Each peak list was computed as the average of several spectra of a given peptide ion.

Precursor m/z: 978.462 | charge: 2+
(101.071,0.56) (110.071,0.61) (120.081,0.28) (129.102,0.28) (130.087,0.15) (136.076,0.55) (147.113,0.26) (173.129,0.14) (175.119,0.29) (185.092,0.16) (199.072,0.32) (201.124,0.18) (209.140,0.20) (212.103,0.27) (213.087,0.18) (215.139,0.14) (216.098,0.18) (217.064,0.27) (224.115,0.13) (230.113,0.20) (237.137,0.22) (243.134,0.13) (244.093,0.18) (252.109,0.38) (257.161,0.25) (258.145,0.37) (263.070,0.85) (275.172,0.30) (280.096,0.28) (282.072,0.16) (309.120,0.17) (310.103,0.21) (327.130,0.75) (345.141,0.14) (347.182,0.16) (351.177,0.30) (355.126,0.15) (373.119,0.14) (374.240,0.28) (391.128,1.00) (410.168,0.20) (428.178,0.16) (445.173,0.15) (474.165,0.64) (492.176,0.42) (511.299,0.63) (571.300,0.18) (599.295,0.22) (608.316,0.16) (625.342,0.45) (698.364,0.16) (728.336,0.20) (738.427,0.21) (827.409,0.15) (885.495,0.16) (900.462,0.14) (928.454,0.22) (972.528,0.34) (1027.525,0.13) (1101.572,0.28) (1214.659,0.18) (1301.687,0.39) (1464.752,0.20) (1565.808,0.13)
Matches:
  M[Oxidation]DQTYSLESFLNHVQK (0.99)
Monoisotopic mass: 1954.9095 Da
Bonds covered: 14 of 15
From protein: NADP-specific glutamate dehydrogenase (gdhA, P00370)
Position in protein: 1-16
Protein's organism: Escherichia coli
Peaks accounted for:
(101.071,0.56)(imm(Q)) (110.071,0.61)(imm(H)) (120.081,0.28)(imm(F)) (129.102,0.28)(y1-H2O) (130.087,0.15)(y1-NH3) (136.076,0.55)(imm(Y)) (147.113,0.26)(y1) (173.129,0.14)(int. SL-CO) (175.119,0.29)(unknown) (185.092,0.16)(unknown) (199.072,0.32)(b2-CH4SO) (201.124,0.18)(int. SL) (209.140,0.20)(int. HV-CO) (212.103,0.27)(int. QT-H2O) (213.087,0.18)(unknown) (215.139,0.14)(int. LE-CO) (216.098,0.18)(int. DQ-CO) (217.064,0.27)(unknown) (224.115,0.13)(int. NH-CO) (230.113,0.20)(int. QT) (237.137,0.22)(int. HV) (243.134,0.13)(int. LE) (244.093,0.18)(int. DQ) (252.109,0.38)(int. NH) (257.161,0.25)(y2-H2O) (258.145,0.37)(y2-NH3) (263.070,0.85)(b2) (275.172,0.30)(y2) (280.096,0.28)(unknown) (282.072,0.16)(unknown) (309.120,0.17)(unknown) (310.103,0.21)(unknown) (327.130,0.75)(b3-CH4SO) (345.141,0.14)(int. DQT) (347.182,0.16)(unknown) (351.177,0.30)(int. NHV) (355.126,0.15)(unknown) (373.119,0.14)(b3-H2O) (374.240,0.28)(y3) (391.128,1.00)(b3) (410.168,0.20)(unknown) (428.178,0.16)(b4-CH4SO) (445.173,0.15)(unknown) (474.165,0.64)(b4-H2O) (492.176,0.42)(b4) (511.299,0.63)(y4) (571.300,0.18)(unknown) (599.295,0.22)(unknown) (608.316,0.16)(y5-NH3) (625.342,0.45)(y5) (698.364,0.16)(unknown) (728.336,0.20)(unknown) (738.427,0.21)(y6) (827.409,0.15)(unknown) (885.495,0.16)(y7) (900.462,0.14)(unknown) (928.454,0.22)(unknown) (972.528,0.34)(y8) (1027.525,0.13)(unknown) (1101.572,0.28)(y9) (1214.659,0.18)(y10) (1301.687,0.39)(y11) (1464.752,0.20)(y12) (1565.808,0.13)(y13)

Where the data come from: Biological source: Escherichia coli. Precursors were fragmented using HCD.